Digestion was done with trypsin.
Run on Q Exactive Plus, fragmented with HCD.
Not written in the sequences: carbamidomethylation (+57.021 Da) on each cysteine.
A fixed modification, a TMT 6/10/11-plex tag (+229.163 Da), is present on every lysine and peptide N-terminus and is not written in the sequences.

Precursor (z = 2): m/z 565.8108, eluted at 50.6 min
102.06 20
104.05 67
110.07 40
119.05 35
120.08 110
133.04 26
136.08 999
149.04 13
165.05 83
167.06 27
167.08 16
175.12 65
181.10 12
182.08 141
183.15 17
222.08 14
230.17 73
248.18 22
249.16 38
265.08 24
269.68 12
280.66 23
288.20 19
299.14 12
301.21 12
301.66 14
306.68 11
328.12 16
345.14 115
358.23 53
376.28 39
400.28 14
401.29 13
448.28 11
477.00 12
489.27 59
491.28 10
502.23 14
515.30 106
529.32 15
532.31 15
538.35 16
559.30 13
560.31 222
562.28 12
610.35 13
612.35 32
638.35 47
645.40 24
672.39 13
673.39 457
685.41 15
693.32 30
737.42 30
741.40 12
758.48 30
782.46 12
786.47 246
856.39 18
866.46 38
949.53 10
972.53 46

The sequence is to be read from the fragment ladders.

Precursor neutral mass is 1129.607 Da (m/z 565.8108, charge state 2+).

Reading from the N-terminal end, the b series starts at a proton (1.007):
b1 358.23: +357.22 = Q with the terminal +229.16
b2 489.27: +131.04 = M
b3 560.31: +71.04 = A
b4 673.39: +113.08 = L/I
b5 786.47: +113.08 = L/I
b6 949.53: +163.06 = Y
The whole peptide (MH+ - H2O) lies 163.07 above the last b ion, matching Y

Peptide: QMALLYY | calculated mass: 1129.604 Da. Telling L from I takes more than these masses.

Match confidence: very high
Explained peaks:
* 136.08 = Y immonium
* 673.39 = b4
* 786.47 = b5
* 560.31 = b3
* 182.08 = y1
* 345.14 = y2
* 230.17 = tag ion
* 104.05 = M immonium
* 489.27 = b2
* 358.23 = b1
* 758.48 = a5
* 645.40 = a4
* 532.31 = a3
* 949.53 = b6